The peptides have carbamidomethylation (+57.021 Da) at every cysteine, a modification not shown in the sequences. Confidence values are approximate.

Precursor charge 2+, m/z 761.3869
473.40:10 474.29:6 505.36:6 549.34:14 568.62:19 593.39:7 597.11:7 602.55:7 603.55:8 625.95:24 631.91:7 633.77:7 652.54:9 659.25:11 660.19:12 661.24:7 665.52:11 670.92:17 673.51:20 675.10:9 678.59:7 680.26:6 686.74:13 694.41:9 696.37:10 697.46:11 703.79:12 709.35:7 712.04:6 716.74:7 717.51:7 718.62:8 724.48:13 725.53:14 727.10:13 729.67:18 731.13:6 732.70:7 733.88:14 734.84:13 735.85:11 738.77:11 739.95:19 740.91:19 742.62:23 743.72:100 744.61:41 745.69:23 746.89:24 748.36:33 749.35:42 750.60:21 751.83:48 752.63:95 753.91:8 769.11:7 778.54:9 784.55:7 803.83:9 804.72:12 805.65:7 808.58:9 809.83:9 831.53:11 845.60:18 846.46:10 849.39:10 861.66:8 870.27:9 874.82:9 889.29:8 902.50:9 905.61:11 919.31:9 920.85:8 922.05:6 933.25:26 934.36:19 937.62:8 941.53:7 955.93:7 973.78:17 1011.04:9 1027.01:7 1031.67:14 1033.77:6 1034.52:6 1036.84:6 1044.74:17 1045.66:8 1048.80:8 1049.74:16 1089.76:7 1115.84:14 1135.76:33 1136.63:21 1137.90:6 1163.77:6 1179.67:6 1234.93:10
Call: STAFAAQTAAENAIR
Confidence: confident
Runners-up: nothing close
Theoretical neutral mass: 1520.7583 Da; Mass error: +0.6 ppm; Bond coverage: 9 of 14; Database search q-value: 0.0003; Species: Selaginella moellendorffii; Measured neutral mass: 1520.759 Da
Marked peaks:
* 473.40 = y4
* 602.55 = y5
* 673.51 = y6
* 744.61 = y7
* 845.60 = y8
* 973.78 = y9
* 1044.74 = y10
* 1115.84 = y11
* 778.54 = b8
* 1049.74 = b11
* 1163.77 = b12
* 831.53 = b9-H2O
* 1031.67 = b11-H2O
* 1135.76 = a12
* 752.63 = parent-H2O²⁺
* 745.69 = y7 M+1
* 846.46 = y8 M+1
* 1045.66 = y10 M+1

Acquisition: Source species: Selaginella moellendorffii. Conditions of this sample: run type: fraction series; material: green tissue; extract: native protein extract, size exclusion chromatography; fraction: SEC fraction 30. Proteins were proteolysed with trypsin. Instrument of acquisition: Orbitrap Fusion Lumos. MS2 resolution: low (0.5 m/z tolerance).